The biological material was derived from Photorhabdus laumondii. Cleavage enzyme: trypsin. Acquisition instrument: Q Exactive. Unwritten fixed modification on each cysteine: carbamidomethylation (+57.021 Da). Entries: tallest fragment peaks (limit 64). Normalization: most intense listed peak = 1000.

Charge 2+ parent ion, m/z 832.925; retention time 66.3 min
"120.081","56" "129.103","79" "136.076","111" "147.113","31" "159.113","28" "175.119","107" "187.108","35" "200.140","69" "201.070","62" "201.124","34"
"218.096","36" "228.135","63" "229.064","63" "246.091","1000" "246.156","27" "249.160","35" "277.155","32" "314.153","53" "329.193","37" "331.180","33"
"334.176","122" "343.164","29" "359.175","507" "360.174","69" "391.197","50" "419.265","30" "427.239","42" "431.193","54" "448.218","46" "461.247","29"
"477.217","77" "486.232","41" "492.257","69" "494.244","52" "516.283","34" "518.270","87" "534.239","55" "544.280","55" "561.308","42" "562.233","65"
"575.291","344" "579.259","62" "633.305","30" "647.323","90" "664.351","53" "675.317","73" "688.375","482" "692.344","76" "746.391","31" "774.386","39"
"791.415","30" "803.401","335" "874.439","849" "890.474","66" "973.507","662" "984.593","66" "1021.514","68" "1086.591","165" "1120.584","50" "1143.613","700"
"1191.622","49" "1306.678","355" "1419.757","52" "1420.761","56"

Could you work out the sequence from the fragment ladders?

The precursor's neutral mass is 1663.835 Da, given m/z 832.925 and charge 2+.

y series read C-terminus first; origin at water plus a proton (19.018):
y1 175.119: +156.101 = R
y2 246.156: +71.037 = A
y4 461.247: +215.091 = a gap, perhaps N + T, or Q + S
y5 518.270: +57.023 = G
y6 575.291: +57.021 = G
y7 688.375: +113.084 = L/I
y8 803.401: +115.026 = D
y9 874.439: +71.038 = A
y10 973.507: +99.068 = V
y11 1086.591: +113.084 = L/I
y12 1143.613: +57.022 = G
y13 1306.678: +163.065 = Y
y14 1419.757: +113.079 = L/I
The gap from the last y ion to the whole peptide (MH+) is 245.09, which corresponds to a gap, perhaps M + N

For the b series, read from the N-terminus and start from a proton (1.007):
b2 246.091: +245.084 = a gap, perhaps M + N
b3 359.175: +113.084 = L/I
b5 579.259: +220.084 = a gap, perhaps G + Y
b6 692.344: +113.085 = L/I
b7 791.415: +99.071 = V

Result: [245.084 Da]LYGLVADLGG[215.091 Da]AR, incomplete where a mass is shown. Leu and Ile weigh the same, so both are written L.

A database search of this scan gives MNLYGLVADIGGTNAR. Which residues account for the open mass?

245.084 Da is MN, whose residues add up to 245.083.
215.091 Da is TN, whose residues add up to 215.091.
Its calculated mass is 1663.835 Da, and the precursor gives 1663.835.

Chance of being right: 99%
Peak labels:
Imm-Y	136.076
y1	175.119
int. NL-CO	200.140
a2	218.096
int. NL	228.135
b2-NH3	229.064
b2	246.091
y2	246.156
int. LY-CO	249.160
int. LY	277.155
a3	331.180
int. LYG	334.176
int. DIGG	343.164
b3	359.175
b3 M+1	360.174
int. NLY	391.197
int. NLYG	448.218
y4	461.247
y5	518.270
b5-NH3	562.233
y6	575.291
b5	579.259
a6	664.351
b6-NH3	675.317
y7	688.375
b6	692.344
b7-NH3	774.386
b7	791.415
y8	803.401
y9	874.439
y10	973.507
y11	1086.591
y12	1143.613
y13	1306.678
y14	1419.757
y14 M+1	1420.761
Looks chimeric with: SVSSLAVMGLIDYPGR (2+, m/z 832.94): b2 187.108, y3 329.193, y4 492.257, y8 890.474, y9 1021.514, y10 1120.584, y11 1191.622